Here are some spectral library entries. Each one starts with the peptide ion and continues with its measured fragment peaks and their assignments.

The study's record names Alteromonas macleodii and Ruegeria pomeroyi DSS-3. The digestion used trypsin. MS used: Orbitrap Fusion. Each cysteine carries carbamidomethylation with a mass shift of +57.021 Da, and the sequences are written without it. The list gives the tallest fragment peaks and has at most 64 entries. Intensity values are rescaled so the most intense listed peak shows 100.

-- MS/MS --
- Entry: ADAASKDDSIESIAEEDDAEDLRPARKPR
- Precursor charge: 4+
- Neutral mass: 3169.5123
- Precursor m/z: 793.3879
#mass;Relative;ion
152.06;92;
159.08;5;a2
161.06;5;
173.13;5;int. SI-CO
175.12;31;y1
187.07;10;b2
192.08;21;
201.12;7;int. SI
205.10;7;
215.10;6;
216.09;31;
232.08;34;
245.13;11;
258.11;24;b3
272.17;41;y2
288.20;100;
331.89;11;y8+++
344.20;11;
416.18;10;b5
457.28;10;
479.25;6;
497.33;38;y8++
534.27;15;
565.80;6;
590.25;11;
623.31;6;y16+++
623.65;13;
650.28;15;
654.88;14;y11++
690.35;13;
691.02;6;
704.30;13;
712.38;19;y12++
733.36;6;
769.91;17;y13++
770.40;6;
789.13;6;precursor-NH3++++
834.42;19;y14++
861.36;17;b9
867.36;11;
874.46;5;
889.95;12;y15-H2O++
890.44;14;y15-NH3++
898.95;30;y15++
925.45;12;y16-H2O++
925.96;17;y16-NH3++
934.47;53;y16++
949.12;6;
957.49;56;
973.53;15;
974.44;11;b10
982.39;15;
983.40;6;
991.50;5;
1033.47;16;
1034.53;12;y18++
1071.55;5;
1099.56;12;
1101.63;5;
1132.53;17;
1172.49;11;
1190.51;17;b12
1245.62;11;
1299.55;6;b25-NH3++
Probability: 99%

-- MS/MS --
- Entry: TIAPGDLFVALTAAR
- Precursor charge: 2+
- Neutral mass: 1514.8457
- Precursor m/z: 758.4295
#mass;Relative;ion
155.08;10;int. PG
157.13;2;int. IA-CO
158.09;5;y1-NH3
159.08;2;
159.09;6;
169.10;11;int. AP
169.13;2;
171.11;5;int. VA
175.12;23;y1
183.11;4;
183.15;2;
185.13;5;int. IA
185.16;11;
187.07;3;
187.14;100;a2
197.13;5;b2-H2O
199.18;3;
201.09;2;
201.12;6;
213.09;4;
213.16;8;
215.14;81;b2
217.14;4;
226.12;6;int. APG
230.11;6;
240.13;2;
246.16;6;y2
268.17;5;b3-H2O
270.11;82;int. PGD
284.12;3;
286.14;5;int. GDL
286.18;14;b3
317.19;10;y3
341.15;12;int. APGD
355.20;25;
383.19;29;int. PGDL
401.22;3;y4-NH3
418.24;21;y4
426.24;5;
454.23;7;
484.25;5;
502.27;13;
530.26;22;int. PGDLF
531.33;22;y5
560.32;5;
573.30;3;
601.31;6;
602.36;67;y6
615.84;36;y12++
629.33;9;int. PGDLFV
651.36;17;y13++
700.37;9;
701.43;70;y7
726.35;3;
842.46;4;
848.50;73;y8
896.47;2;
961.58;35;y9
1016.50;3;
1042.54;7;
1076.61;16;y10
1133.63;36;y11
1230.68;93;y12
1301.72;29;y13
Probability: 99%

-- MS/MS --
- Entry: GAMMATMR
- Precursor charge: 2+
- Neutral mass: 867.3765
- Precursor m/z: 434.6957
#mass;Relative;ion
158.09;13;y1-NH3
159.09;4;
159.11;12;
162.09;16;
169.10;5;
171.11;13;
173.13;11;
175.12;54;y1
181.06;4;
187.09;9;
187.11;7;
197.13;4;
201.12;4;
207.11;45;
215.08;6;
217.10;16;
221.13;36;
235.11;18;
242.63;5;
249.12;5;
249.64;13;
254.15;25;
259.14;11;
260.11;7;b3
272.16;10;
276.17;4;
289.13;6;y2-NH3
292.13;4;
316.16;8;
325.22;6;
326.68;8;
333.19;7;
341.18;4;
342.17;4;
347.20;5;
360.19;8;
377.21;10;
401.21;8;
407.21;10;y3
438.24;4;
444.29;4;
448.25;23;
462.23;7;
478.24;40;y4
481.24;9;
484.26;5;
488.32;4;
498.27;62;
517.27;5;
518.26;5;
535.28;100;
555.30;6;
591.36;5;
597.34;7;
609.28;40;y5
616.33;4;
618.32;33;
634.35;60;
652.35;13;
698.38;17;
703.37;6;
721.38;50;
731.37;4;
740.32;12;y6
Probability: 99%

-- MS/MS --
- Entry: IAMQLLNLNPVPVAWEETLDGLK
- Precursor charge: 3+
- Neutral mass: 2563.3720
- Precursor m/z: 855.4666
#mass;Relative;ion
157.13;9;a2
159.09;8;immonium W
161.09;8;
169.13;55;int. PV-CO
175.12;6;
185.13;15;b2
185.16;10;
197.13;24;int. PV
200.10;9;
213.16;9;
219.11;3;
228.13;20;int. LN
242.15;6;int. QL
260.11;9;int. MQ
268.16;19;int. PVA
271.14;9;
286.14;4;int. LDG
317.22;13;y3
331.14;7;int. AMQ
341.22;6;int. LLN
342.18;12;int. NLN
426.25;7;
432.25;7;y4
444.23;16;b4
449.27;4;
455.26;8;int. LNLN
506.29;3;
557.31;18;b5
568.34;4;
583.83;8;
623.32;6;
646.38;11;y6
654.34;3;
670.40;12;b6
679.35;11;y12++
711.87;4;
712.34;7;
725.38;7;
725.86;4;
760.89;7;
767.42;9;b7-NH3
775.42;10;y7
784.44;20;b7
813.38;6;
817.42;8;
852.50;3;
880.48;6;
897.52;16;b8
898.51;10;
904.46;19;y8
948.51;7;
966.53;3;
977.50;4;
994.54;16;b9-NH3
995.53;6;y18-H2O++
1011.56;25;b9
1032.50;6;
1041.49;13;
1090.54;19;y9
1161.57;26;y10
1166.64;6;
1260.64;7;y11
1357.70;100;y12
1520.77;8;
Probability: 99%

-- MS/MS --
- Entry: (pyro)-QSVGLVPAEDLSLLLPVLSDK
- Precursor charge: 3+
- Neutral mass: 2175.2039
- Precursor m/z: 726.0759
#mass;Relative;ion
159.08;4;
169.10;19;int. PA
169.13;6;int. VP-CO
171.11;4;int. GL
173.13;4;int. LS-CO
175.12;6;
185.17;4;
197.13;14;int. VP
201.12;4;int. LS
229.12;6;int. DL
262.14;4;y2
270.18;4;int. VGL
280.13;6;b3-H2O
298.14;57;b3
310.21;7;int. LVP
329.69;5;y6++
349.17;15;y3
355.16;100;b4
413.17;39;int. PAED
440.25;29;a5
462.26;15;y4
468.24;47;b5
498.25;12;
512.27;6;int. PVLSD
526.25;17;int. PAEDL
567.32;6;b6
595.27;13;
599.32;5;
613.28;6;int. PAEDLS
658.37;68;y6
684.37;5;
696.37;14;
771.46;32;y7
827.41;14;
833.95;6;
884.55;24;y8
1060.58;7;
1084.67;12;y10
1086.66;6;
1126.55;6;
Probability: 99%

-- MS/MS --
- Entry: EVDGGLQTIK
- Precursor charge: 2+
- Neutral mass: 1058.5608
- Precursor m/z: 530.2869
#mass;Relative;ion
155.12;3;
156.10;8;
171.11;2;int. GL
173.06;9;int. DG
183.11;100;
187.14;6;int. TI-CO
195.11;4;
201.12;94;a2
211.11;34;b2-H2O
212.10;7;int. QT-H2O
213.09;2;
215.10;2;int. VD
215.14;2;int. TI
223.11;2;
228.13;3;int. GGL
229.12;8;b2
230.08;15;int. DGG
230.11;5;int. QT
242.15;4;int. LQ
243.10;2;
260.20;12;y2
297.15;2;
299.17;3;int. GLQ
315.17;6;
325.19;5;int. LQT-H2O
326.13;14;b3-H2O
343.16;8;int. DGGL
343.20;3;int. LQT
356.19;3;int. GGLQ
361.24;28;y3
382.21;4;
383.16;10;b4-H2O
394.17;5;
400.22;3;int. GLQT
412.18;5;
422.16;4;
426.20;5;
439.23;3;
440.18;19;b5-H2O
442.16;2;
453.28;2;
454.27;3;
457.24;3;
471.22;4;
471.29;9;y4-H2O
472.28;15;y4-NH3
485.28;2;
489.30;20;y4
537.23;2;
539.28;3;
552.31;2;
553.25;2;
554.26;10;
555.25;4;
572.27;6;
602.39;14;y5
659.41;20;y6
667.34;5;
698.42;2;y7-H2O
716.43;38;y7
764.35;2;
813.45;9;y8-H2O
831.46;63;y8
845.43;4;
Probability: 99%